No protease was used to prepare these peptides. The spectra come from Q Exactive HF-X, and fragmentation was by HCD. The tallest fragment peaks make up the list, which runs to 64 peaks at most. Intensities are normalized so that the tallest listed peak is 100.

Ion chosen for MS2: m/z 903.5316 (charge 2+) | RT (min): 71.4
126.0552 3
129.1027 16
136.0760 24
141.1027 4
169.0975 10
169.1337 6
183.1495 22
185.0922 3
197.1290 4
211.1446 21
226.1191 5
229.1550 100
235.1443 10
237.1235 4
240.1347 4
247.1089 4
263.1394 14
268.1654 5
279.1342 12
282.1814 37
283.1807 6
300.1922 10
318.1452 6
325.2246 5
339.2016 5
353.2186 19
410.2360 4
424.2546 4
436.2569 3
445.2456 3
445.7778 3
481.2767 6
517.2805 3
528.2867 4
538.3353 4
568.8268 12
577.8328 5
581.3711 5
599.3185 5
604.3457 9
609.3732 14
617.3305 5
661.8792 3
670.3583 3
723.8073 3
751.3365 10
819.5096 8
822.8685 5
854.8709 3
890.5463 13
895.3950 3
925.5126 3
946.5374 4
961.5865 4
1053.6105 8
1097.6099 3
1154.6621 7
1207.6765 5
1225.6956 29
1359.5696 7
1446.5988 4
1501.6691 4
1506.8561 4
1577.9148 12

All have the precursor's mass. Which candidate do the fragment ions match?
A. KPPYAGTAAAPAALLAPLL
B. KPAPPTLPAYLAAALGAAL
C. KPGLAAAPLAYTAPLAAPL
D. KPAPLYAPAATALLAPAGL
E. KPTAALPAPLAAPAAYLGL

Candidate C.

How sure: almost certain, 99%
Ions assigned:
| m/z | ion |
|---|---|
| 136.0760 | Imm-Y |
| 141.1027 | int(AP-CO) |
| 169.0975 | int(AP) |
| 211.1446 | y2-H2O |
| 229.1550 | y2 |
| 240.1347 | int(AAP) |
| 268.1654 | int(PGL) |
| 282.1814 | y3-H2O |
| 300.1922 | y3 |
| 339.2016 | int(PGLA) |
| 353.2186 | y4-H2O |
| 445.2456 | int(PLAY) |
| 445.7778 | b10^2 |
| 481.2767 | int(PGLAAA) |
| 538.3353 | b6 |
| 568.8268 | b12-H2O^2 |
| 577.8328 | b12^2 |
| 581.3711 | y6 |
| 604.3457 | b13-H2O^2 |
| 609.3732 | b7 |
| 617.3305 | int(PLAYTA) |
| 661.8792 | b14^2 |
| 819.5096 | b9 |
| 890.5463 | b10 |
| 1053.6105 | b11 |
| 1154.6621 | b12 |
| 1207.6765 | b13-H2O |
| 1225.6956 | b13 |
| 1577.9148 | b17 |